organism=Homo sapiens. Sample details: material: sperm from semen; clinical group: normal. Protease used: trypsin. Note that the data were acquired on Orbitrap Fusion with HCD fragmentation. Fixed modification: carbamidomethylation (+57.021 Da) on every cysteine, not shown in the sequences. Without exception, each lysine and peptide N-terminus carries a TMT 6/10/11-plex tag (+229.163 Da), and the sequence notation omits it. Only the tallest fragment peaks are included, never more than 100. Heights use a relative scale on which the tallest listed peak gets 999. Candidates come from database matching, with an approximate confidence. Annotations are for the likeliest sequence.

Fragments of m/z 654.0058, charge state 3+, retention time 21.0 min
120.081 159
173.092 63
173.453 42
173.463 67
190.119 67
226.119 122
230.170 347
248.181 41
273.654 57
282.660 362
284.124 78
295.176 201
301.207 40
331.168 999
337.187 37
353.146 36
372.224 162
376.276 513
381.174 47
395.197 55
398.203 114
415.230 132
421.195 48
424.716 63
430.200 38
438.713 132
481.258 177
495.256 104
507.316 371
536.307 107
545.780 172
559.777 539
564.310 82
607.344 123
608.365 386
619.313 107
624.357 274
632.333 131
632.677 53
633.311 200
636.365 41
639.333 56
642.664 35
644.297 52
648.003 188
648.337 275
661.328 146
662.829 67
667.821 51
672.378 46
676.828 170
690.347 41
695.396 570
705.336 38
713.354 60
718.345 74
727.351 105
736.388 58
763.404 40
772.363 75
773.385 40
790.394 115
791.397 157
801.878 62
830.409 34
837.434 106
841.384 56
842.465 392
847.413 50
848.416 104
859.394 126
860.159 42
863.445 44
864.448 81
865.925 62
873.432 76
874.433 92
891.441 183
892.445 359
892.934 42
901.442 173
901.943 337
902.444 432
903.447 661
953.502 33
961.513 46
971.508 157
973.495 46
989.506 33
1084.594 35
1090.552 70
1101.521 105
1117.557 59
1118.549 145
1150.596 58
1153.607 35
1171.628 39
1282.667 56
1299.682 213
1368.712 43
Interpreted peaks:
mz,ion
376.276,y1 +K
507.316,y2 +M
608.365,y3 +T
695.396,y4 +S
842.465,y5 +F
971.508,y6 +E
1084.594,y7 +L
1171.628,y8 +S
1299.682,y9 +Q
273.654,b2++ +CR
661.328,b3 +N[Deamidated]
331.168,b3++
395.197,b4++ +Q
438.713,b5++ +S
989.506,b6 +L
495.256,b6++
1118.549,b7 +E
559.777,b7++
633.311,b8++ +F
676.828,b9++ +S
727.351,b10++ +T
953.502,y6-H2O
1153.607,y8-H2O
1282.667,y9-NH3
644.297,b3-NH3
772.363,b4-NH3
859.394,b5-NH3
430.200,b5-NH3++
1101.521,b7-NH3
667.821,b9-H2O++
718.345,b10-H2O++
961.513,a6
1090.552,a7
648.003,precursor-H2O+++
648.337,precursor-NH3+++
120.081,F immonium
230.170,tag ion
Likeliest peptide: CRN[Deamidated]QSLEFSTMK (secure)
PTMs: deamidation on N3
Explained intensity: 51%
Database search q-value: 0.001
From protein: A-kinase anchor protein 4 (AKAP4, Q5JQC9)
Location: 460-471
Species: Homo sapiens
Neutral mass: 1958.996 Da